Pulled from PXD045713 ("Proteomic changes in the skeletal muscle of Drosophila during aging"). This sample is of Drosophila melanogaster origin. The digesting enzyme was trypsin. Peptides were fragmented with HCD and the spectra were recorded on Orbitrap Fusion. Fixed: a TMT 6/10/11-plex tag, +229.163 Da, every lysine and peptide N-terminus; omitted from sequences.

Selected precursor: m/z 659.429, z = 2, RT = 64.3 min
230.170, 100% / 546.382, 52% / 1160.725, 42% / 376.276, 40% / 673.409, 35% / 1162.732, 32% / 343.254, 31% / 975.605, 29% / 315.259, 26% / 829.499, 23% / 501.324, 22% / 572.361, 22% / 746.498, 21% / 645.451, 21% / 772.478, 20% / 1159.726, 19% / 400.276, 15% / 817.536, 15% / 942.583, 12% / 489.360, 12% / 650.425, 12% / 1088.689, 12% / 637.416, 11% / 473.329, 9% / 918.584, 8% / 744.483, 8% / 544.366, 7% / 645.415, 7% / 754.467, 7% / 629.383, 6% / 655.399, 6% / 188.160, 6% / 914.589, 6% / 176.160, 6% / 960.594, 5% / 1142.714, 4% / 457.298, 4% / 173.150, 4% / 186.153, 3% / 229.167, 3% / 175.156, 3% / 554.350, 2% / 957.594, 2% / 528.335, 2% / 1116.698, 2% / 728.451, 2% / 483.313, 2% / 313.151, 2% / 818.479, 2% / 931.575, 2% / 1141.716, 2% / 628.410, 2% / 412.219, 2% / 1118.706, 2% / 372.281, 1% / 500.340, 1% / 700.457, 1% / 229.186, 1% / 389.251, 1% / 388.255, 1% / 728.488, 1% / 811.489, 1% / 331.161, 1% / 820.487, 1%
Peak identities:
ion	m/z
tag ion	230.17
a1	315.26
internal GTAT	331.16
b1	343.25
a2	372.28
y1	376.28
b2	400.28
a3	473.33
b3-18	483.31
y2	489.36
b3	501.32
a4	544.37
y3	546.38
b4-18	554.35
b4	572.36
a5	645.42
y4	645.45
parent-18(2+)	650.43
b5-18	655.40
b5	673.41
y5-18	728.49
a6	744.48
y5	746.50
b6-18	754.47
b6	772.48
b7-18	811.49
y6	817.54
b7	829.50
a8	914.59
y7	918.58
b8	942.58
y8-18	957.59
y8	975.61
Sequence: LGTATVGLK (0.99)
PTMs: only the fixed ones | Bond coverage: 8 of 8 | Protein match: Proteasome subunit alpha type-1 (Prosalpha6, P12881) | Species: Drosophila melanogaster